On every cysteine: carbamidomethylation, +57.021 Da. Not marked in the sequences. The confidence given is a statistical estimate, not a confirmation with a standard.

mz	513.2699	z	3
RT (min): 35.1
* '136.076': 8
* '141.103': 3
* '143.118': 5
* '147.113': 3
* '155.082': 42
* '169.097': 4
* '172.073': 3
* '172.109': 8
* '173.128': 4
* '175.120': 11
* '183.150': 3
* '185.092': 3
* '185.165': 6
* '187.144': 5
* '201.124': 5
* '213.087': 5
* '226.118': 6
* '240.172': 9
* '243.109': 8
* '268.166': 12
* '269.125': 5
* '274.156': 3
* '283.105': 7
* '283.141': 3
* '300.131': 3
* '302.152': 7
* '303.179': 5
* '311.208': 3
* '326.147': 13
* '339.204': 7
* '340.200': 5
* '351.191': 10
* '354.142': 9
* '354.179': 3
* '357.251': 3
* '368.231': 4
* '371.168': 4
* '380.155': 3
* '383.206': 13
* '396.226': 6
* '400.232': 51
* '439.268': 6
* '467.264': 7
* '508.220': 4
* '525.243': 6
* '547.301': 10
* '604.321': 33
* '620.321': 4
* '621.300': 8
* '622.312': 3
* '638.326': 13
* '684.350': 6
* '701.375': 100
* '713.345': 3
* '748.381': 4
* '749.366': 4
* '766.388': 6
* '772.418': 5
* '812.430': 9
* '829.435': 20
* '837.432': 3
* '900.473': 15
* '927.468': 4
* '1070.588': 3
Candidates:
1. GANGAPGIAGAPGFPGAR (prob. 99%)
Formula: C67H104N22O20 | Monoisotopic mass: 1536.7797 Da | Share of listed intensity explained: 79% | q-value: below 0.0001 | Protein: Collagen alpha-1(I) chain (Col1a1, P11087) | Taxon: Mus musculus | Precursor neutral mass: 1536.788 Da
Peak identities: 141.10: int AP-28; 155.08: int PG; 169.10: int AP; 172.07: int NG; 175.12: y(1); 226.12: int GAP; 243.11: b(3); 268.17: int PGI; 274.16: y(5)^2; 283.11: b(4)-17; 283.14: int GAPG; 300.13: b(4); 302.15: int PGF; 303.18: y(3); 339.20: int APGI; 351.19: y(7)^2; 354.14: b(5)-17; 371.17: b(5); 383.21: y(4)-17; 396.23: int PGIAG; 400.23: y(4); 467.26: int PGIAGA; 508.22: b(7)-17; 525.24: b(7); 547.30: y(5); 604.32: y(6); 620.32: b(8)-18; 621.30: b(8)-17; 638.33: b(8); 684.35: y(7)-17; 701.38: y(7); 748.38: b(10)-18; 749.37: b(10)-17; 766.39: b(10); 772.42: y(8); 829.44: y(9); 837.43: b(11); 900.47: y(10); 1070.59: y(12)

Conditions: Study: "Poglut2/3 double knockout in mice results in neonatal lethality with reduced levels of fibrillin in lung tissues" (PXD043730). Material from Mus musculus was analysed. Protease used: trypsin. Precursors were fragmented using HCD; instrument: Q Exactive.